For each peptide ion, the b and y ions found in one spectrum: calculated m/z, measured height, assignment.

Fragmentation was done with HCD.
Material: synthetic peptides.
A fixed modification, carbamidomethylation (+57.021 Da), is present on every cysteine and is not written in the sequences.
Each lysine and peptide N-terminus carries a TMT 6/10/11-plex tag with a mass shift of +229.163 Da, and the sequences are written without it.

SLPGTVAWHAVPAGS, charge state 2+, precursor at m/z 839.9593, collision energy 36
234.108[4.0%] y3+
317.202[16.0%] b1+
331.161[43.0%] y4+
430.230[8.0%] y5+
430.286[32.0%] b2+
584.361[3.0%] b4+
589.830[100.0%] b9++
625.348[76.0%] b10++
638.326[2.0%] y7+
674.882[14.0%] b11++
685.408[18.0%] b5+
784.477[25.0%] b6+
855.514[86.0%] b7+
1041.593[59.0%] b8+
1178.652[5.0%] b9+
1249.689[4.0%] b10+

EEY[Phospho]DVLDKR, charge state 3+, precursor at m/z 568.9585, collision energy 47
175.119[74.0%] y1+
266.692[100.0%] y2++
324.206[8.0%] y3++
359.213[29.0%] b1+
380.748[5.0%] y4++
430.282[32.0%] y5++
488.255[38.0%] b2+
532.377[10.0%] y2+
731.285[12.0%] b3+
760.488[3.0%] y4+
846.312[57.0%] b4+
945.380[6.0%] b5+
974.583[3.0%] y6+
1173.491[4.0%] b7+

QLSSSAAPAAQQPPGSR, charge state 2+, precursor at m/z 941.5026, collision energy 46
175.119[24.0%] y1+
262.151[5.0%] y2+
319.172[2.0%] y3+
358.229[100.0%] b1+
416.225[22.0%] y4+
471.313[26.0%] b2+
513.278[48.0%] y5+
558.345[25.0%] b3+
641.337[5.0%] y6+
645.377[18.0%] b4+
732.409[31.0%] b5+
769.395[2.0%] y7+
803.446[33.0%] b6+
840.432[5.0%] y8+
874.483[28.0%] b7+
1008.522[10.0%] y10+
1042.573[4.0%] b9+
1079.559[3.0%] y11+
1150.596[3.0%] y12+
1237.628[2.0%] y13+
1324.660[3.0%] y14+
1411.692[3.0%] y15+

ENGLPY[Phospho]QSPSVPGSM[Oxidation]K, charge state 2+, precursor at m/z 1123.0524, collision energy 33
359.213[11.0%] b1+
376.276[11.0%] y1+
473.256[11.0%] b2+
523.311[3.0%] y2+
530.277[21.0%] b3+
610.343[2.0%] y3+
643.361[100.0%] b4+
667.365[2.0%] y4+
740.414[2.0%] b5+
764.417[67.0%] y5+
801.875[2.0%] y12++
863.486[4.0%] y6+
950.518[1.0%] y7+
1047.571[15.0%] y8+
1111.502[10.0%] b7+
1134.603[6.0%] y9+
1262.661[1.0%] y10+
1382.619[2.0%] b10+
1481.688[9.0%] b11+
1602.744[11.0%] y12+

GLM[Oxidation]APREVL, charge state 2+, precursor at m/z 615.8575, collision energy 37
132.102[24.5%] y1+
231.170[35.8%] y2+
287.192[64.2%] b1+
360.213[3.8%] y3+
400.276[64.2%] b2+
436.255[32.1%] b6++
500.776[37.7%] b7++
516.314[7.6%] y4+
547.311[50.9%] b3+
550.310[22.6%] b8++
613.367[62.3%] y5+
618.348[100.0%] b4+
684.404[52.8%] y6+
831.439[7.6%] y7+

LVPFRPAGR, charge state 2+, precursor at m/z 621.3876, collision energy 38
175.119[20.0%] y1+
343.254[100.0%] b1+
400.230[33.0%] y4+
400.730[11.0%] y7++
421.776[22.0%] b5++
442.323[87.0%] b2+
450.264[6.0%] y8++
505.821[4.0%] b7++
534.332[7.0%] b8++
686.444[7.0%] b4+
800.453[24.0%] y7+
842.545[4.0%] b5+
899.521[10.0%] y8+